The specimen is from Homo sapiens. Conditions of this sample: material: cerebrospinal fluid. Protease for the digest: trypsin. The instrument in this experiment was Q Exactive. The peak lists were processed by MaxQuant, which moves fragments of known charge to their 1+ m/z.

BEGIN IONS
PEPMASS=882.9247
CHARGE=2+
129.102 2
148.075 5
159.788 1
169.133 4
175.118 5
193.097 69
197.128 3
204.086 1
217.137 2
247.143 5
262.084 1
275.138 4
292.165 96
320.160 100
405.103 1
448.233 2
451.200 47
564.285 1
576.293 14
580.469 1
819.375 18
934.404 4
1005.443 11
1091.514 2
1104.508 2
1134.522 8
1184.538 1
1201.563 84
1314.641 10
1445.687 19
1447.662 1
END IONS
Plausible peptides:
1. (cam)-YVMLPVADQDQC(cam)IR (70%)
2. something else (30%)
Neutral mass: 1763.835 Da
What each peak is:
- 175.118: y1
- 448.233: y3
- 576.293: y4
- 819.375: y6
- 934.404: y7
- 1005.443: y8
- 1104.508: y9
- 1201.563: y10
- 1314.641: y11
- 1445.687: y12
- 320.160: b2
- 451.200: b3
- 564.285: b4
- 1184.538: y10-NH3
- 193.097: a1
- 292.165: a2
- 169.133: int(PV-CO)
- 197.128: int(PV)